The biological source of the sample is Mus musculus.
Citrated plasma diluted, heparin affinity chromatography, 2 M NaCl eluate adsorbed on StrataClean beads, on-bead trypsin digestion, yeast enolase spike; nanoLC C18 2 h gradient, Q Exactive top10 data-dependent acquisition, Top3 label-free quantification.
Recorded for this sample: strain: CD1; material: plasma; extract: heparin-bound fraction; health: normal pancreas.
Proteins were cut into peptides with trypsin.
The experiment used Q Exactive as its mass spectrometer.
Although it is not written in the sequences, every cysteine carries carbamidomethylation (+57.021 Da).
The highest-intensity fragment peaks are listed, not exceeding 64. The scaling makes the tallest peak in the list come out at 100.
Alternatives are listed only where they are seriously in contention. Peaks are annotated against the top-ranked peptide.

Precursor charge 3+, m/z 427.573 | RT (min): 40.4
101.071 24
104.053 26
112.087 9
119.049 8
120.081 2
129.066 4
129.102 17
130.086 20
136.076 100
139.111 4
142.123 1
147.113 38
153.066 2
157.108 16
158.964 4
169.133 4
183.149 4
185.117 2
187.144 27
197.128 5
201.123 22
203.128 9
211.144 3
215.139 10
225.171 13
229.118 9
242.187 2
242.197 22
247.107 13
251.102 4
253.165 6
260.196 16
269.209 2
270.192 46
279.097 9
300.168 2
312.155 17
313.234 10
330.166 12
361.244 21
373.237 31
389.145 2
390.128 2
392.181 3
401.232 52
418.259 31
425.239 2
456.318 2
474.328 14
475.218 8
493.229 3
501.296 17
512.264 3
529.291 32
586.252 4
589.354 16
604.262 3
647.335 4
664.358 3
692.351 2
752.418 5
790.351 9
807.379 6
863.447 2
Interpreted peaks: 101.071 [Q immonium] | 104.053 [M immonium] | 112.087 [R-NH3 immonium] | 129.102 [y1-H2O] | 130.086 [y1-NH3] | 136.076 [Y immonium] | 147.113 [y1] | 187.144 [IT-CO internal] | 197.128 [IT-H2O internal] | 201.123 [DI-CO internal] | 215.139 [IT internal] | 229.118 [DI internal] | 242.187 [y2-H2O] | 242.197 [a2] | 251.102 [YD-CO internal] | 253.165 [b2-NH3] | 260.196 [y2] | 270.192 [b2] | 279.097 [YD internal] | 312.155 [DIT-H2O internal] | 330.166 [DIT internal] | 361.244 [y3] | 373.237 [a3] | 392.181 [YDI internal] | 401.232 [b3] | 456.318 [y4-H2O] | 474.328 [y4] | 493.229 [YDIT internal] | 501.296 [a4] | 512.264 [b4-NH3] | 529.291 [b4] | 589.354 [y5] | 664.358 [a5] | 692.351 [b5] | 752.418 [y6] | 790.351 [b6-NH3] | 807.379 [b6] | 863.447 [y7-NH3]
Candidates:
  RLMQYDITIK - 99%
Chemical formula: C57H97N15O16S
Calculated monoisotopic mass: 1279.6958 Da
Matched intensity: 81%
Bond coverage: 8 of 9
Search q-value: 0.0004
Neutral mass: 1279.697 Da
Residues whose order the peaks leave open: R1-L2